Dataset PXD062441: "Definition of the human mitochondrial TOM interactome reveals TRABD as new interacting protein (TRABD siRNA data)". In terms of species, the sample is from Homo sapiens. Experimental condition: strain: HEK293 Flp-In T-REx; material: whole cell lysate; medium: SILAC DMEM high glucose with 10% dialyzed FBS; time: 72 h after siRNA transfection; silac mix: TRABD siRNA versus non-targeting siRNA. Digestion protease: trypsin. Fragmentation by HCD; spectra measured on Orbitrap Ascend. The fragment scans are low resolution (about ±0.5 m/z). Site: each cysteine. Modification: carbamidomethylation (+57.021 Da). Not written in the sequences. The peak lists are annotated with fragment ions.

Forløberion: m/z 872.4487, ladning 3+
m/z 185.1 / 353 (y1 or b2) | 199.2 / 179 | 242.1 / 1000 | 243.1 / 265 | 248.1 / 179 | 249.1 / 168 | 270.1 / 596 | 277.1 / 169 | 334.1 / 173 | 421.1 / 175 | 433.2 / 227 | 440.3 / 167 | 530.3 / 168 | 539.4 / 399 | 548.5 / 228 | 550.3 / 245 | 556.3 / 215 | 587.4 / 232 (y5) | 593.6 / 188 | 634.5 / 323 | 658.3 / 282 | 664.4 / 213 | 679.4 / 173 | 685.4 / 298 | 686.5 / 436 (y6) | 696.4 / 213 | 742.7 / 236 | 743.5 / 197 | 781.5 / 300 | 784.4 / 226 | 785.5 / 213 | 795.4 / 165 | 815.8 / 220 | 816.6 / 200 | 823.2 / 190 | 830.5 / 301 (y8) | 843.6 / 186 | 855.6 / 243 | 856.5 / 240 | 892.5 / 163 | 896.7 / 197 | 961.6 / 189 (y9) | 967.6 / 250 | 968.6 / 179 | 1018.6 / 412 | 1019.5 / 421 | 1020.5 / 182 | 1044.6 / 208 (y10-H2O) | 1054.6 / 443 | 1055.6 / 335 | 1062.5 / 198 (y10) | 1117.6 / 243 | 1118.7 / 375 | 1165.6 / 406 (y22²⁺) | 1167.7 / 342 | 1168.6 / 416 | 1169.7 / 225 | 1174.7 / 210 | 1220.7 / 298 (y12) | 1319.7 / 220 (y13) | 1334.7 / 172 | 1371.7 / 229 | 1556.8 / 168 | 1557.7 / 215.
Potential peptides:
1) LATPTYGDLNHLVSATMSGVTTSLR[Label:13C(6)15N(4)]: 0.90
Formula: C106[13C]6H185N27[15N]4O38S
Monoisotopic mass: 2614.3300 Da
Precursor mass error: -2.2 ppm
Matched intensity: 17%
Bonds covered: 8 of 24
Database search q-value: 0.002
Species: Homo sapiens
Measured neutral mass: 2614.324 Da
Order taken from the database: L1-T3, P4-L12, S14-A15, S18-G19, T21-R25